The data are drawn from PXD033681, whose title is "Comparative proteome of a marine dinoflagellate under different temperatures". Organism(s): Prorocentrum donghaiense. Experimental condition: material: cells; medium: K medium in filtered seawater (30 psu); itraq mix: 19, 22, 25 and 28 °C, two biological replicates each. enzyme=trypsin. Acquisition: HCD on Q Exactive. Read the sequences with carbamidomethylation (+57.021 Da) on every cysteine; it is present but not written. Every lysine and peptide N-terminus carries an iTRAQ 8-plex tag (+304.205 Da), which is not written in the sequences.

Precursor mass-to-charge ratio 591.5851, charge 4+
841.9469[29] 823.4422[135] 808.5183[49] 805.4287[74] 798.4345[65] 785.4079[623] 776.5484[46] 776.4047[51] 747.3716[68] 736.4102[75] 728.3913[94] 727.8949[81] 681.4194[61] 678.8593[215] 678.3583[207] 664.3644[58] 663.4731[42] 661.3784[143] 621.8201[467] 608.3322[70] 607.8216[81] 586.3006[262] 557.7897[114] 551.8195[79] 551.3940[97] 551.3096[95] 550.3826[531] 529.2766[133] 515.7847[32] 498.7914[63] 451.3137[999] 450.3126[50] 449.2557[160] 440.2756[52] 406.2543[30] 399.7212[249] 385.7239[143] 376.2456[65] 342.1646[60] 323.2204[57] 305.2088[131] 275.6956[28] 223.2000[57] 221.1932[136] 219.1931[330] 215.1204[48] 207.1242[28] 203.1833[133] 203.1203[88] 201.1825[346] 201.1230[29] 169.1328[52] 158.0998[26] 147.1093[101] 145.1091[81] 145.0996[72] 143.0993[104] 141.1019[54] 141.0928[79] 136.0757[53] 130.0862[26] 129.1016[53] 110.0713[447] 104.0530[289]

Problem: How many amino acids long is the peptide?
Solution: It contains 18 residues.

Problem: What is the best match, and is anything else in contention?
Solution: TTTAGSPHGGALVDLMVK
P(correct): 0.99

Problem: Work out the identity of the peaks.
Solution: immonium M (104.0530), immonium H (110.0713), y2^2 (275.6956), intact tag (305.2088), b1 (406.2543), y1 (451.3137), b8^2 (529.2766), y2 (550.3826), b9^2 (557.7897), b10^2 (586.3006), b11^2 (621.8201), b4-H2O (661.3784), b12^2 (678.3583), b12^2 iso1 (678.8593), y3 (681.4194), b13^2 (727.8949), b13^2 iso1 (728.3913), b5 (736.4102), b14-H2O^2 (776.4047), b14^2 (785.4079), b6-H2O (805.4287), b6 (823.4422), b15^2 (841.9469)

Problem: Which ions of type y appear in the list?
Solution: y1, y2 and y3.